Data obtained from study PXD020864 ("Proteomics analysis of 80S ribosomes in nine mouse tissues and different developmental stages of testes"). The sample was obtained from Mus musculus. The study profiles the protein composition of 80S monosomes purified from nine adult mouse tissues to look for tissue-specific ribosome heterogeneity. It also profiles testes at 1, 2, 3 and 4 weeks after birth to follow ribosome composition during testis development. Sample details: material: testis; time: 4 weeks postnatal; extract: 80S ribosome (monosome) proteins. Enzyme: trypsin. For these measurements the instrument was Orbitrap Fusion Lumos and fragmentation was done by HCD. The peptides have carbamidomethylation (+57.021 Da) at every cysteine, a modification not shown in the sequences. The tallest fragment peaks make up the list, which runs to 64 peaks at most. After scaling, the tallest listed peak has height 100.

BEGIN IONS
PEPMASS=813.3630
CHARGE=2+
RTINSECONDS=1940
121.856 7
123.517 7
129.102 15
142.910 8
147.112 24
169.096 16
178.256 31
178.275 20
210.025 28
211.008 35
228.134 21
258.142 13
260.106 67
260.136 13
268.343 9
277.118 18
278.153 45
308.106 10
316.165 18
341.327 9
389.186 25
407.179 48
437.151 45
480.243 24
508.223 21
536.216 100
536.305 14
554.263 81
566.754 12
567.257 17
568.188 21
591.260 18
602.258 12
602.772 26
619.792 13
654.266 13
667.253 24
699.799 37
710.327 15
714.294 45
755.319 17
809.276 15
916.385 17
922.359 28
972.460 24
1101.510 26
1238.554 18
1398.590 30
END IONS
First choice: VQCHEYVTEGFEK
Reliability: 99%
Theoretical neutral mass: 1624.7192 Da
Mass error: -4.7 ppm
Intensity explained: 26%
Observed mass: 1624.711 Da
Peak assignments:
y11++: 699.799
y11: 1398.590
y9: 1101.510
y1: 147.112
y4: 480.243
y8: 972.460
b2: 228.134
y10: 1238.554
b7: 916.385
y12-NH3++: 755.319
y6: 710.327
y1-H2O: 129.102
y10++: 619.792
b5: 654.266
y2-H2O: 258.142
b10++: 602.258